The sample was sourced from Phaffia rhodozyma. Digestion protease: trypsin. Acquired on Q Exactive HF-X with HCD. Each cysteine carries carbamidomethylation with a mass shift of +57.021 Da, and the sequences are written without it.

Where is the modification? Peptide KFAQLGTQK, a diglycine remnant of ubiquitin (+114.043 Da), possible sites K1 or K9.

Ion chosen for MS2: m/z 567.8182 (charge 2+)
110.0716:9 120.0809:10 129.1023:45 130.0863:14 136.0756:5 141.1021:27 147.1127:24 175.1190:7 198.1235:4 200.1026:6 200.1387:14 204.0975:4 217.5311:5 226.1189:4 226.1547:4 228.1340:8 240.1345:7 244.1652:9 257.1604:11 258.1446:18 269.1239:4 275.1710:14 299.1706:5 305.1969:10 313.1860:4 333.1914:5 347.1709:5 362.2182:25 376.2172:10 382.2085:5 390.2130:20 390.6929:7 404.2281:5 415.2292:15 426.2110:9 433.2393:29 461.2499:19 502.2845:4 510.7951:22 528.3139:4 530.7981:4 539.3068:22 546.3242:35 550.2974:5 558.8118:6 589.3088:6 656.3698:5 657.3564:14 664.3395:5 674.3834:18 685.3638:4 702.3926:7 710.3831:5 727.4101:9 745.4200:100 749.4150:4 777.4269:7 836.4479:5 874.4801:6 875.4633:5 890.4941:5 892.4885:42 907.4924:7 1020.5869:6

The assignment to K1 agrees with y5 at 546.3242, y7 at 745.4200 and y8 at 892.4885, while the assignment to K9 does not. The modification is located at K1, i.e. K(+114.04)FAQLGTQK.

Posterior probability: 0.99
Fragment matches:
| m/z | ion |
|---|---|
| 120.0809 | immonium F |
| 129.1023 | y1-H2O |
| 130.0863 | y1-NH3 |
| 147.1127 | y1 |
| 200.1026 | internal AQ |
| 257.1604 | y2-H2O |
| 258.1446 | y2-NH3 |
| 275.1710 | y2 |
| 299.1706 | internal QLG |
| 313.1860 | internal AQL |
| 347.1709 | internal FAQ |
| 362.2182 | a2 |
| 376.2172 | y3 |
| 390.2130 | b2 |
| 415.2292 | y4-H2O |
| 433.2393 | y4 |
| 461.2499 | b3 |
| 528.3139 | y5-H2O |
| 546.3242 | y5 |
| 558.8118 | prec-H2O++ |
| 589.3088 | b4 |
| 656.3698 | y6-H2O |
| 657.3564 | y6-NH3 |
| 674.3834 | y6 |
| 685.3638 | b5-NH3 |
| 702.3926 | b5 |
| 727.4101 | y7-H2O |
| 745.4200 | y7 |
| 874.4801 | y8-H2O |
| 875.4633 | y8-NH3 |
| 892.4885 | y8 |